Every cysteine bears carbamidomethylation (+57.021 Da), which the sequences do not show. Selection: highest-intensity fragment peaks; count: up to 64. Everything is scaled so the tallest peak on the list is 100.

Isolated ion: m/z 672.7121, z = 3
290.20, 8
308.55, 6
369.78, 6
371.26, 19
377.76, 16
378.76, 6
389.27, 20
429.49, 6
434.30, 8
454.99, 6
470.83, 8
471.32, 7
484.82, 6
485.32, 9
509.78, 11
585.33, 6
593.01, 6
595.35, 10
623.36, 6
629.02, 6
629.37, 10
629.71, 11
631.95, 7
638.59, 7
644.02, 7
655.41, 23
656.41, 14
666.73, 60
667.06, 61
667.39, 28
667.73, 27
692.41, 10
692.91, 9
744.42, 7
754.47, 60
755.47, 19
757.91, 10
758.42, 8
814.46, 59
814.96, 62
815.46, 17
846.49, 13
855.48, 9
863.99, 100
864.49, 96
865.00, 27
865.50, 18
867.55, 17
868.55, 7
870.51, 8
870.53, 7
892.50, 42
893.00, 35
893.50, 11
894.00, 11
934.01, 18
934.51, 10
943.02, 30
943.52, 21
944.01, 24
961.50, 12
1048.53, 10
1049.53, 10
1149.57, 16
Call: INRTVAVITSDGRMIVGTL - 99%
Modifications: none
Chemical formula: C86H154N26O27S
Intensity explained: 48%
Bond coverage: 12 of 18
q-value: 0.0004
Neutral mass: 2015.114 Da
Residues whose order the peaks leave open: I1-T4, V5-A6, G12-R13, M14-I15
Explained peaks:
y3 290.20
y4-H2O 371.26
b7++ 377.76
y4 389.27
b8++ 434.30
b9++ 484.82
b4 485.32
b17+++ 595.35
y12++ 631.95
b6 655.41
parent-H2O+++ 667.06
b13++ 692.41
b7 754.47
b7 13C 755.47
b15++ 814.46
y8 846.49
b16++ 863.99
b8 867.55
b8 13C 868.55
b17++ 892.50
b18-H2O++ 934.01
b18++ 943.02
y9 961.50
y10 1048.53
y11 1149.57

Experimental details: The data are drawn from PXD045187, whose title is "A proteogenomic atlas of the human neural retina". The sample comes from Homo sapiens. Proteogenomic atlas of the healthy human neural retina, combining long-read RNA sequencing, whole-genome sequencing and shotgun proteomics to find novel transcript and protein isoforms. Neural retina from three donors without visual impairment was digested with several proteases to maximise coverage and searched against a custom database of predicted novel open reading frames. Sample details: material: neural retina; clinical group: healthy (no visual impairment). Digested with chymotrypsin. The spectra were recorded on timsTOF Pro 2. Fragments were measured at unit resolution, so match them within 0.5 m/z.